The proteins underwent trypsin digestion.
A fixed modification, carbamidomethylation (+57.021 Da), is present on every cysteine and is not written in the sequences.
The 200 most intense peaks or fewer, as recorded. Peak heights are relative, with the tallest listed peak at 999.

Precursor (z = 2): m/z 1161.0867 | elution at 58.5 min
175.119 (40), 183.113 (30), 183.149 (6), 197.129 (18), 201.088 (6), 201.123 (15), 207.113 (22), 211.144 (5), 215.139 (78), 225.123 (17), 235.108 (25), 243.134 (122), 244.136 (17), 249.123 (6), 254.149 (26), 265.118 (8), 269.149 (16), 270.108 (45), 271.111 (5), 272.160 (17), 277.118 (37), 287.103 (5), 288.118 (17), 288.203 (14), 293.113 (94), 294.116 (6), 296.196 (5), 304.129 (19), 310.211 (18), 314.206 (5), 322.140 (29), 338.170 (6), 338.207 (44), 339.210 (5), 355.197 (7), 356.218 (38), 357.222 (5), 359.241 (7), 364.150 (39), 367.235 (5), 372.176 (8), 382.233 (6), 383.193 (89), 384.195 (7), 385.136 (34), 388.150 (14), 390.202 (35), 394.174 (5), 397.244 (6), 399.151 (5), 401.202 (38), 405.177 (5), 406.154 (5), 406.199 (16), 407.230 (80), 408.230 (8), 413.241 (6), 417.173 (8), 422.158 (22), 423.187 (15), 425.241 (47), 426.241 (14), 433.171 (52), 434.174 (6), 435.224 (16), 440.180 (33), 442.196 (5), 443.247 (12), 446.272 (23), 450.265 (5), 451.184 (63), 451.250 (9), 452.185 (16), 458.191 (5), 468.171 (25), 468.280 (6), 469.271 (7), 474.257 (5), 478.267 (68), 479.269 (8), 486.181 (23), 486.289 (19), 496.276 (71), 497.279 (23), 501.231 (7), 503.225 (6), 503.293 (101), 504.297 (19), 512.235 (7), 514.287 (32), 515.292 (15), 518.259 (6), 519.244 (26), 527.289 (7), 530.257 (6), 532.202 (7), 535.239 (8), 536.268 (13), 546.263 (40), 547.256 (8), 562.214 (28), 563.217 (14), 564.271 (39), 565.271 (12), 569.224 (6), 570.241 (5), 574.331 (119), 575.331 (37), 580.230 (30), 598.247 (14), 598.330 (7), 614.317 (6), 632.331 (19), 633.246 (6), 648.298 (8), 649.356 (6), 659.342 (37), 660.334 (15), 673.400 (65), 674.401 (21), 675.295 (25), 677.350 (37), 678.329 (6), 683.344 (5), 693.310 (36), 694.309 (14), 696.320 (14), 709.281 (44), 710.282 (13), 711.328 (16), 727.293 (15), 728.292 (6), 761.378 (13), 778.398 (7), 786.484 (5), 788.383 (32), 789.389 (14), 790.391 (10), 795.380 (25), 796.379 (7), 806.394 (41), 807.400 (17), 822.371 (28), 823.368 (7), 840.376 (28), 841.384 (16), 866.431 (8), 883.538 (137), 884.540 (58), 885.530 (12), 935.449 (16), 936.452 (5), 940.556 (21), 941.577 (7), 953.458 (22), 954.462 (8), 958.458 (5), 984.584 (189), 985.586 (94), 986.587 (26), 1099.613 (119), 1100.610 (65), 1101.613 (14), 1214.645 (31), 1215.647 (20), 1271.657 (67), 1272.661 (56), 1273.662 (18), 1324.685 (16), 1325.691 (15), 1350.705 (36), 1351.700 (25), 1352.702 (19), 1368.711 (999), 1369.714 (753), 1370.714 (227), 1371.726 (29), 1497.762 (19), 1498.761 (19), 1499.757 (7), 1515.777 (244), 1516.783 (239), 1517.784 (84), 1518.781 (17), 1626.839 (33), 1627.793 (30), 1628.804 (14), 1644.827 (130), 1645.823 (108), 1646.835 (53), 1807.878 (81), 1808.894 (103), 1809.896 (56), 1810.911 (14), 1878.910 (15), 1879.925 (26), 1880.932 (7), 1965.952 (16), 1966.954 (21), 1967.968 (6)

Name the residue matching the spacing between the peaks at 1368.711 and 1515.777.
Peak-to-peak difference 147.066; matches phenylalanine (F), residue mass 147.068.

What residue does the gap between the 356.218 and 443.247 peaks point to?
Observed 87.029, residue mass 87.032, matched to serine (S).

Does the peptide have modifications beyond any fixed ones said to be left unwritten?
Nope.

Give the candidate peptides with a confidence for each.
* ELLSAYEFPGDDTPIVAGSALR: 0.99

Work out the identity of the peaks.
175.119 -> y1, 183.113 -> int(LS-H2O), 183.149 -> int(PI-CO), 201.123 -> int(LS), 207.113 -> int(AY-CO), 211.144 -> int(PI), 215.139 -> a2, 225.123 -> b2-H2O, 235.108 -> int(AY), 243.134 -> b2, 244.136 -> b2 iso1, 249.123 -> int(EF-CO), 254.149 -> int(LSA-H2O), 265.118 -> int(YE-CO), 270.108 -> int(PGD), 271.111 -> int(PGD) iso1, 272.160 -> int(LSA), 277.118 -> int(EF), 288.203 -> y2, 293.113 -> int(YE), 294.116 -> int(YE) iso1, 296.196 -> int(LLS-H2O), 304.129 -> int(SAY-H2O), 310.211 -> int(PIV), 314.206 -> int(LLS), 322.140 -> int(SAY), 338.207 -> b3-H2O, 339.210 -> b3-H2O iso1, 356.218 -> b3, 357.222 -> b3 iso1, 359.241 -> y3, 364.150 -> int(AYE), 385.136 -> int(PGDD), 417.173 -> int(FPGD), 425.241 -> b4-H2O, 426.241 -> b4-H2O iso1, 435.224 -> int(LSAY), 440.180 -> int(YEF), 443.247 -> b4, 446.272 -> y4, 451.184 -> int(SAYE), 452.185 -> int(SAYE) iso1, 486.181 -> int(PGDDT), 486.289 -> a5, 496.276 -> b5-H2O, 497.279 -> b5-H2O iso1, 503.293 -> y5, 504.297 -> y5 iso1, 514.287 -> b5, 515.292 -> b5 iso1, 574.331 -> y6, 575.331 -> y6 iso1, 649.356 -> a6, 659.342 -> b6-H2O, 660.334 -> b6-H2O iso1, 673.400 -> y7, 674.401 -> y7 iso1, 677.350 -> b6, 778.398 -> a7, 786.484 -> y8, 788.383 -> b7-H2O, 789.389 -> b7-H2O iso1, 790.391 -> b7-H2O iso2, 806.394 -> b7, 807.400 -> b7 iso1, 883.538 -> y9, 884.540 -> y9 iso1, 885.530 -> y9 iso2, 935.449 -> b8-H2O, 936.452 -> b8-H2O iso1, 953.458 -> b8, 954.462 -> b8 iso1, 984.584 -> y10, 985.586 -> y10 iso1, 986.587 -> y10 iso2, 1099.613 -> y11, 1100.610 -> y11 iso1, 1101.613 -> y11 iso2, 1214.645 -> y12, 1215.647 -> y12 iso1, 1271.657 -> y13, 1272.661 -> y13 iso1, 1273.662 -> y13 iso2, 1350.705 -> y14-H2O, 1351.700 -> y14-H2O iso1, 1352.702 -> y14-H2O iso2, 1368.711 -> y14, 1369.714 -> y14 iso1, 1370.714 -> y14 iso2, 1371.726 -> y14 iso3, 1497.762 -> y15-H2O, 1498.761 -> y15-H2O iso1, 1499.757 -> y15-H2O iso2, 1515.777 -> y15, 1516.783 -> y15 iso1, 1517.784 -> y15 iso2, 1518.781 -> y15 iso3, 1627.793 -> y16-NH3, 1628.804 -> y16-NH3 iso1, 1644.827 -> y16, 1645.823 -> y16 iso1, 1646.835 -> y16 iso2, 1807.878 -> y17, 1808.894 -> y17 iso1, 1809.896 -> y17 iso2, 1810.911 -> y17 iso3, 1878.910 -> y18, 1879.925 -> y18 iso1, 1880.932 -> y18 iso2, 1965.952 -> y19, 1966.954 -> y19 iso1, 1967.968 -> y19 iso2

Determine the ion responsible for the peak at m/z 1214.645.
It is y12 at m/z 1214.645: the last 12 residues (DDTPIVAGSALR), charge 1+.

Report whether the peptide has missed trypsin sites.
None were missed.

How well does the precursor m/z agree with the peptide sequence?
m/z (calc) = 1161.0866; error = +0.1 ppm.

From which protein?
Elongation factor Tu (tuf, P56003, Helicobacter pylori), residues 156 to 177.